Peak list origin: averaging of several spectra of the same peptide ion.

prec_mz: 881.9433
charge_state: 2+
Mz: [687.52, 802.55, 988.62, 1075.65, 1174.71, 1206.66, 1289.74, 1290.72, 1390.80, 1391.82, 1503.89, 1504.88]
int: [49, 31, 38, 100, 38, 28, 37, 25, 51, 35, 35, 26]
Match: C(+57.02)VLTDVSWDAVLSAAR (prob. 0.99)
Cleavages seen: 8 of 15
From protein: DIMBOA UDP-glucosyltransferase BX8 (Bx8, Q8W2B7)
Position in protein: 115-130
Matched peaks:
* 1075.65 = y10
* 1390.80 = y13
* 687.52 = y7
* 1174.71 = y11
* 988.62 = y9
* 1289.74 = y12
* 1391.82 = y13 iso1
* 1503.89 = y14
* 802.55 = y8
* 1504.88 = y14 iso1
* 1290.72 = y12 iso1

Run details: The sample analysed here came from Zea mays. Precursor fragmentation: HCD. Fragment m/z values are accurate only to about 0.5.